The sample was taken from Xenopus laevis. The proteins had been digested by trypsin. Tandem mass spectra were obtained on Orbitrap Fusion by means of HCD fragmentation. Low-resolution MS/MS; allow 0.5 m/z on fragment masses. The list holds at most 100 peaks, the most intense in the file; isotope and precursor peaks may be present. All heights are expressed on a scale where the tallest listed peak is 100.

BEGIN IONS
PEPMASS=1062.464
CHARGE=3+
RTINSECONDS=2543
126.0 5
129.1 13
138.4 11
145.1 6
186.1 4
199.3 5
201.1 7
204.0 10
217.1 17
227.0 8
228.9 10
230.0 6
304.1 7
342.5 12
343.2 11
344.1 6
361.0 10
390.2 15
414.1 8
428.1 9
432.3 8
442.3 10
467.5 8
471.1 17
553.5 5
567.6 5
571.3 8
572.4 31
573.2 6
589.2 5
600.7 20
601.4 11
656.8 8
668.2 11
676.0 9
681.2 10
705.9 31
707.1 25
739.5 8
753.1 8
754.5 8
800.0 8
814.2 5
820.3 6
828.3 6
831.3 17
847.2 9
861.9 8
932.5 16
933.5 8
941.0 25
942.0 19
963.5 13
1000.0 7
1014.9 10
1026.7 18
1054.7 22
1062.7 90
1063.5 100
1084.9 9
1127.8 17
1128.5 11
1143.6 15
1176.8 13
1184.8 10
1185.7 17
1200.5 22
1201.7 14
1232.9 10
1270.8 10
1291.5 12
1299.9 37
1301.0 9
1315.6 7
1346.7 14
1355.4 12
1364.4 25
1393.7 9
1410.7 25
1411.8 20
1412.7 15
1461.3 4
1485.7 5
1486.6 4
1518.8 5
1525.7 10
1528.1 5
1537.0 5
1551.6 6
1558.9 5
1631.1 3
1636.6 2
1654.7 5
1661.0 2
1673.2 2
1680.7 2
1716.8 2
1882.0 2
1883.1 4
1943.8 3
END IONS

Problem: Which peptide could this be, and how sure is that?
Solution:
#1 TDSGVETQNSDGNPEEDPLGPNTYYDRSK (0.99)

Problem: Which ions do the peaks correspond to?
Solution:
m/z 129.1: y1-18
m/z 217.1: b2
m/z 304.1: b3
m/z 343.2: b4-18
m/z 390.2: y3
m/z 442.3: b5-18
m/z 571.3: b6-18
m/z 572.4: y9^2
m/z 589.2: b6
m/z 668.2: y5
m/z 705.9: y12^2
m/z 828.3: y14^2
m/z 831.3: y6 or b16^2
m/z 932.5: y7
m/z 933.5: y7 iso1
m/z 941.0: y16^2
m/z 1026.7: y18^2
m/z 1127.8: y20^2 or b22^2
m/z 1143.6: y9
m/z 1184.8: y21^2
m/z 1200.5: y10
m/z 1201.7: y10 iso1
m/z 1393.7: y12-17
m/z 1410.7: y12
m/z 1411.8: y12 iso1
m/z 1525.7: y13
m/z 1636.6: y14-18
m/z 1654.7: y14

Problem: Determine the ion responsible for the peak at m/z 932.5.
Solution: That's y7 at m/z 932.5, in other words the last 7 residues (TYYDRSK), charge 1+.

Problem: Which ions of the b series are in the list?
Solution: b2, b3 and b6.

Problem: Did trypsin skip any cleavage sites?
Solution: After R27; 1 in total.

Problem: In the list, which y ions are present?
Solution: y3, y5, y7, y9, y10, y12, y13, y14, y16, y18 and y21.